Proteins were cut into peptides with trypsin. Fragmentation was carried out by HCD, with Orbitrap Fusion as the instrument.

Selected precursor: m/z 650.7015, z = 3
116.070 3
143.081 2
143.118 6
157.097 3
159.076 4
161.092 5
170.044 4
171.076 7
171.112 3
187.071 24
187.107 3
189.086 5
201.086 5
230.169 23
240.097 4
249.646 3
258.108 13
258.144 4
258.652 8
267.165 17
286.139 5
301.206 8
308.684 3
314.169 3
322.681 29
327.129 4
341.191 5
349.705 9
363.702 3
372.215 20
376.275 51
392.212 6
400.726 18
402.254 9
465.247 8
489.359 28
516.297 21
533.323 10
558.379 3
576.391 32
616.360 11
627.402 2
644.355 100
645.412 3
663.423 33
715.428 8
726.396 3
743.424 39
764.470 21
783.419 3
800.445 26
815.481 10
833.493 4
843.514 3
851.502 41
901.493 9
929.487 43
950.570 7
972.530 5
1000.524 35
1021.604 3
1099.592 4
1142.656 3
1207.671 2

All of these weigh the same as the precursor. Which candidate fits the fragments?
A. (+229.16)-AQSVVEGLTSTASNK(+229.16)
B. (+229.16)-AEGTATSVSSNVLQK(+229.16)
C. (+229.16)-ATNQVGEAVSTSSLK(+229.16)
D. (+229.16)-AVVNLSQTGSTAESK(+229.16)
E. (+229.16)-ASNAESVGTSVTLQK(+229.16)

The answer is C. Tally of matched b and y ions: 3 for A, 2 for B, 18 for C, 2 for D and 2 for E.

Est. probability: 0.99
Matched peaks: b4 (644.355) | y1 (376.275) | b7 (929.487) | y6 (851.502) | b5 (743.424) | b8 (1000.524) | y4 (663.423) | y3 (576.391) | y2 (489.359) | b6 (800.445) | internal-GE (187.071) | tag ion (230.169) | y5 (764.470) | b3 (516.297) | internal-GEA (258.108) | a4 (616.360) | a7 (901.493) | b2 (402.254) | b1 (301.206) | a5 (715.428) | internal-ST-H2O (171.076) | y7 (950.570) | internal-AV-CO (143.118) | a8 (972.530) | internal-EA (201.086) | internal-VGE (286.139) | internal-ST-CO (161.092) | internal-ST (189.086) | y6-H2O (833.493) | internal-GEA-H2O (240.097) | b9 (1099.592) | internal-AVS (258.144) | internal-GE-CO (159.076) | internal-VS (187.107) | internal-AV (171.112) | y4-H2O (645.412) | b5-NH3 (726.396) | internal-VG (157.097) | b6-NH3 (783.419) | y3-H2O (558.379) | y8 (1021.604) | y10 (1207.671)